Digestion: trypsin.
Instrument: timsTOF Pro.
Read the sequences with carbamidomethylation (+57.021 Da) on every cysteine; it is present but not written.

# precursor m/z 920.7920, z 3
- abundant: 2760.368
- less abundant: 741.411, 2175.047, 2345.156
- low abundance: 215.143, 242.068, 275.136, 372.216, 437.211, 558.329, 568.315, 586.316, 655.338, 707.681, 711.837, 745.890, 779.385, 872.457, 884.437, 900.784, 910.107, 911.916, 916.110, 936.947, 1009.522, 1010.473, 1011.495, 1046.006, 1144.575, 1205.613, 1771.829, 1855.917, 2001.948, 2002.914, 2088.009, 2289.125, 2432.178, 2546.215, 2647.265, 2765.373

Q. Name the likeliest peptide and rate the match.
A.
1. LTNSGLSMTDWHLVTDTFPPLTDAK (confidence 99%)

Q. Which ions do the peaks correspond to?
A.
215.143: b2
568.315: b6-H2O
586.316: b6
655.338: b7-H2O
741.411: y7
936.947: b17++
1010.473: b18++
1144.575: y20++
1205.613: y11
1771.829: b16
1855.917: y16
2001.948: b18-H2O
2002.914: b18-NH3
2088.009: y18
2175.047: y19
2345.156: y21
2432.178: y22
2546.215: y23
2647.265: y24
2760.368: prec